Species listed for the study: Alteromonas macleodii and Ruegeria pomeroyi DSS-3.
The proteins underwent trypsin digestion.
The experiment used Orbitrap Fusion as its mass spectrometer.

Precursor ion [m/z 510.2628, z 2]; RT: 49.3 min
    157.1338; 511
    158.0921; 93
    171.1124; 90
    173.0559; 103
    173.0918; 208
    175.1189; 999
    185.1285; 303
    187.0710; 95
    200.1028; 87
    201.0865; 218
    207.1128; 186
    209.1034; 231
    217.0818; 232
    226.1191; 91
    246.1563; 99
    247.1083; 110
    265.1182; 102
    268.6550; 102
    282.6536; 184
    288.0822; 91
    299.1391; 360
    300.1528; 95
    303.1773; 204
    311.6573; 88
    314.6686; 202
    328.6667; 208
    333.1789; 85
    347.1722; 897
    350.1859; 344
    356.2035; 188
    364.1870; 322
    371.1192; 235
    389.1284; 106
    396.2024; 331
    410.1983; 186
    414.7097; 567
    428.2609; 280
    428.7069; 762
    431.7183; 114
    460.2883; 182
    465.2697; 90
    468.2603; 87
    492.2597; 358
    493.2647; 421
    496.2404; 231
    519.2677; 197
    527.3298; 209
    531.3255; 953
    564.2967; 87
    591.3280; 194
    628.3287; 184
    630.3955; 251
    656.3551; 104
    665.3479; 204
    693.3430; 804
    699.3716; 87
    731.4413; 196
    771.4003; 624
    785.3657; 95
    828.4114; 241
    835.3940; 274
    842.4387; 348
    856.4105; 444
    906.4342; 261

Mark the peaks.
157.1338 (a2), 158.0921 (y1-NH3), 175.1189 (y1), 185.1285 (b2), 300.1528 (b3), 428.2609 (y4-CH4SO), 492.2597 (y4), 527.3298 (y5-CH4SO), 591.3280 (y5), 771.4003 (y7-CH4SO), 835.3940 (y7), 842.4387 (y8-CH4SO), 906.4342 (y8)

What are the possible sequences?
  IADEVAVM[Oxidation]R [very likely]
Probably mixed in: DGDTVAITAR (2+), giving 173.0559 (b2), 246.1563 (y2), 288.0822 (b3), 389.1284 (b4), 460.2883 (y4), 531.3255 (y5), 630.3955 (y6), 731.4413 (y7)